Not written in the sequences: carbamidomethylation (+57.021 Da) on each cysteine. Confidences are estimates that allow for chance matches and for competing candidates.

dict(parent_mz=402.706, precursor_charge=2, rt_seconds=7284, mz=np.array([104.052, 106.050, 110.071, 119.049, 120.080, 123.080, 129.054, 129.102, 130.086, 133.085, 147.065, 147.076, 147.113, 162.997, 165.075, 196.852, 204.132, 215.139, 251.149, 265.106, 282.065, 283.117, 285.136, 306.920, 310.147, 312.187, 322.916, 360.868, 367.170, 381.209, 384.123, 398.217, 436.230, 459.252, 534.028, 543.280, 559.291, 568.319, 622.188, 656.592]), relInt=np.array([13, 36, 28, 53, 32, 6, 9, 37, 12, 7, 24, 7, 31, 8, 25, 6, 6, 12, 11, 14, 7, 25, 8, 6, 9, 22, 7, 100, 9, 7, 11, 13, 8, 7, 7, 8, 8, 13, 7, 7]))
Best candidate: HVNSGYK
ID confidence: 0.60
Could also be: none of these - 0.40
Peaks accounted for:
147.113 y1+ +K
129.102 y1-H2O+
130.086 y1-NH3+
110.071 immonium H

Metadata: organism=Homo sapiens. Recorded for this sample: material: colorectal tissue, microdissected cells (FFPE); clinical group: normal mucosa. The data were collected using HCD fragmentation.